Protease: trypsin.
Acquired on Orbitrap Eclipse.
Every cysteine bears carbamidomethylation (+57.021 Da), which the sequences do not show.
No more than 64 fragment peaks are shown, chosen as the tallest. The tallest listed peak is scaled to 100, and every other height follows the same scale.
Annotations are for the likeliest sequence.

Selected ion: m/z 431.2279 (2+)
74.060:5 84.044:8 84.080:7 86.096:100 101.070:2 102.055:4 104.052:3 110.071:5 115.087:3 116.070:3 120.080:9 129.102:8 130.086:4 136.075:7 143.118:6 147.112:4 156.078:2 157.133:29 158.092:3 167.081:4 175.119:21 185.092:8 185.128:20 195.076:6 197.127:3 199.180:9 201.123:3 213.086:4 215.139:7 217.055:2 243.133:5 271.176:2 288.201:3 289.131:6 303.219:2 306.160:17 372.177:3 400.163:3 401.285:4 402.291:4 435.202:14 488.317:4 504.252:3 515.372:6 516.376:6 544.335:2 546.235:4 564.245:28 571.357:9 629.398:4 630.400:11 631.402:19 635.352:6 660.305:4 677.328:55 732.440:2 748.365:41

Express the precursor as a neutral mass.
With 1.00728 as the proton mass, (m/z − 1.00728) × 2 = 860.441 Da.

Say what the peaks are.
immonium E-H2O 84.044; immonium L/I 86.096; immonium E 102.055; immonium M 104.052; a2 157.133; y1-NH3 158.092; y1 175.119; b2 185.128; int(LE-CO) 215.139; int(LE) 243.133; y2-NH3 289.131; y2 306.160; int(LEE) 372.177; y3 435.202; y4-H2O 546.235; y4 564.245; y5-NH3 660.305; y5 677.328; y6 748.365

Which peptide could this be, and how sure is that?
LALEEMR, very strong, 99%

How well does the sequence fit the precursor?
Theoretical m/z 431.2286; mass error -1.6 ppm.

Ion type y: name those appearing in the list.
y1, y2, y3, y4, y5 and y6.

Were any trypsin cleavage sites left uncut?
There are none.

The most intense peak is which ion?
The ion observed at m/z 86.096 is immonium L/I. It represents the immonium ion of leucine or isoleucine.